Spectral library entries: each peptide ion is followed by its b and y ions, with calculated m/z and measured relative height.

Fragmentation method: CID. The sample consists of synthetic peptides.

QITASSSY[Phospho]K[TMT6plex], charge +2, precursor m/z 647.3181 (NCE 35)
242.150	10	b2
343.198	6	b3
376.276	41	y1
397.188	48	y4++
414.235	11	b4
440.704	24	y5++
476.223	23	y6++
501.267	14	b5
526.747	65	y7++
583.289	11	y8++
588.299	16	b6
619.305	60	y2
675.331	4	b7
706.337	65	y3
793.369	100	y4
880.401	90	y5
918.360	5	b8
951.439	22	y6
1052.486	38	y7

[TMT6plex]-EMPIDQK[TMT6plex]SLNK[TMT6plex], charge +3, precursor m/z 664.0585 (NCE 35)
359.213	20	b1
376.276	7	y1
490.319	31	y2
524.350	4	y5++
588.379	100	y6++
603.403	6	y3
645.893	7	y7++
650.870	6	b7++
690.435	13	y4
694.386	4	b8++
700.390	4	b4
702.435	2	y8++
750.928	32	b9++
807.950	8	b10++
815.417	84	b5
816.481	76	y10++
943.476	2	b6
1047.693	1	y5
1175.751	1	y6

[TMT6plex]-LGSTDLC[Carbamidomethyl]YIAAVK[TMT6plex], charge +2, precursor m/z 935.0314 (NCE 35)
343.254	11	b1
376.276	44	y1
400.276	6	b2
475.344	27	y2
487.308	8	b3
546.381	29	y3
588.355	6	b4
617.418	45	y4
641.357	20	y9++
703.382	100	b5
730.502	20	y5
816.466	17	b6
893.566	18	y6
976.497	23	b7
1053.596	21	y7
1139.560	29	b8
1166.681	61	y8
1252.645	34	b9
1281.707	10	y9
1323.682	29	b10
1382.755	7	y10
1394.719	26	b11
1469.787	5	y11
1493.787	27	b12
1526.809	19	y12